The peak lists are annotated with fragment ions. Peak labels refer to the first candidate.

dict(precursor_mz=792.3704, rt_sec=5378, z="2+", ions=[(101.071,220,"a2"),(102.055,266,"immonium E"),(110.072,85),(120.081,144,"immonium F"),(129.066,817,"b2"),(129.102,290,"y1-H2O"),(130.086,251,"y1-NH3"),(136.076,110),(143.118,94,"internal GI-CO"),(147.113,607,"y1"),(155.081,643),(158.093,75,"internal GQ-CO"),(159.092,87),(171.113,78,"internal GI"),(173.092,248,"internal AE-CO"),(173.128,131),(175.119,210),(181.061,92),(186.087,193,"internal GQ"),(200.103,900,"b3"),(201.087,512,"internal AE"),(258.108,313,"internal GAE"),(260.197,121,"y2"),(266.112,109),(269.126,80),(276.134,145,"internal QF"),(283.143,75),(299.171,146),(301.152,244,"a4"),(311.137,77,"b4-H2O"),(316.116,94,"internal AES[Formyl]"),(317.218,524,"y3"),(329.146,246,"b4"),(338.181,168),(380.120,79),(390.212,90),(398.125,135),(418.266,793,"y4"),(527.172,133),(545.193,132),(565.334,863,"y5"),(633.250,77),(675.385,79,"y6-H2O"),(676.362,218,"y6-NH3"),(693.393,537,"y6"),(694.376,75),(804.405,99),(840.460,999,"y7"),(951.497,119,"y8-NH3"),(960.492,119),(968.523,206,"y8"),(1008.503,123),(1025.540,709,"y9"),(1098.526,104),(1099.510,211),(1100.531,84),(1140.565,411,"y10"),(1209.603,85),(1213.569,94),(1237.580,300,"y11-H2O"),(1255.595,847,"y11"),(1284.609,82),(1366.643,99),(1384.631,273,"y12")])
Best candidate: AGAES[Formyl]DGQFQFTGIK
Estimated probability: 90%
Modifications: formylation on S5
Molecular formula: C69H102N18O25
Calculated monoisotopic mass: 1582.7264 Da
Cleavages seen: 13 of 14
Protein's organism: Mus musculus
Neutral mass: 1582.726 Da
Order taken from the database: A1-G2

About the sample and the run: Source organism: Mus musculus. Enzyme used for proteolysis: trypsin.